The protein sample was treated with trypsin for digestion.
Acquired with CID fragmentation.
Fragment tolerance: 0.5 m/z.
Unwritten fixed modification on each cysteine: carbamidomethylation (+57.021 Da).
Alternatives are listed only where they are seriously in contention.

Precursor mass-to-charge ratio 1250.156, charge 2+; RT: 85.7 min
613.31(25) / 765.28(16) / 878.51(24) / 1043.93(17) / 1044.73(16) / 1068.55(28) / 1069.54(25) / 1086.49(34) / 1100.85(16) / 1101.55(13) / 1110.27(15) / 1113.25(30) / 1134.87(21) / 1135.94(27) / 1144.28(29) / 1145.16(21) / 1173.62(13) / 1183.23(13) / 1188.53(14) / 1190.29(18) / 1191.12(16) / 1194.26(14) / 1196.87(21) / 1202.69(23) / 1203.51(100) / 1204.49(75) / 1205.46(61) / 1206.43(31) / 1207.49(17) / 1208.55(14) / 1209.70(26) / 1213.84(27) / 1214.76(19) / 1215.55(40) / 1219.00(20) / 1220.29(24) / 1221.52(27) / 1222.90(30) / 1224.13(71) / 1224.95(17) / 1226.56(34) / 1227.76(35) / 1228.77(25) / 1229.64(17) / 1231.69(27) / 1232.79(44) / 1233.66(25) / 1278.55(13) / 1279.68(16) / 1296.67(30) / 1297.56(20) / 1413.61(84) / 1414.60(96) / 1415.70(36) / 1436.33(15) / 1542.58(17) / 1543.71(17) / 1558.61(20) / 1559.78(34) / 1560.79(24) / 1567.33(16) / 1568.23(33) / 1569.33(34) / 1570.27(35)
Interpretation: VISLGIGDTTEPIPEVITSAMAER
Assignment confidence: very likely, 90%
Other contenders: none found
Modifications: none
Residues the ladder does not order: V1-I2, S3-L4, G5-T10, P12-I13, P14-V16, T18-R24
Annotated peaks:
613.31(25) n/a / 765.28(16) y7 / 878.51(24) y8 / 1043.93(17) y20²⁺ / 1044.73(16) n/a / 1068.55(28) b11-H2O / 1069.54(25) n/a / 1086.49(34) b11 / 1100.85(16) n/a / 1101.55(13) n/a / 1110.27(15) n/a / 1113.25(30) n/a / 1134.87(21) n/a / 1135.94(27) n/a / 1144.28(29) y22²⁺ / 1145.16(21) n/a / 1173.62(13) n/a / 1183.23(13) n/a / 1188.53(14) n/a / 1190.29(18) n/a / 1191.12(16) n/a / 1194.26(14) n/a / 1196.87(21) n/a / 1202.69(23) n/a / 1203.51(100) y11 / 1204.49(75) y11+i / 1205.46(61) n/a / 1206.43(31) n/a / 1207.49(17) n/a / 1208.55(14) n/a / 1209.70(26) n/a / 1213.84(27) n/a / 1214.76(19) n/a / 1215.55(40) n/a / 1219.00(20) n/a / 1220.29(24) n/a / 1221.52(27) n/a / 1222.90(30) n/a / 1224.13(71) n/a / 1224.95(17) n/a / 1226.56(34) n/a / 1227.76(35) n/a / 1228.77(25) n/a / 1229.64(17) n/a / 1231.69(27) n/a / 1232.79(44) n/a / 1233.66(25) n/a / 1278.55(13) b13-H2O / 1279.68(16) n/a / 1296.67(30) b13 / 1297.56(20) b13+i / 1413.61(84) y13 / 1414.60(96) n/a / 1415.70(36) n/a / 1436.33(15) n/a / 1542.58(17) y14 / 1543.71(17) y14+i / 1558.61(20) n/a / 1559.78(34) n/a / 1560.79(24) n/a / 1567.33(16) n/a / 1568.23(33) n/a / 1569.33(34) n/a / 1570.27(35) n/a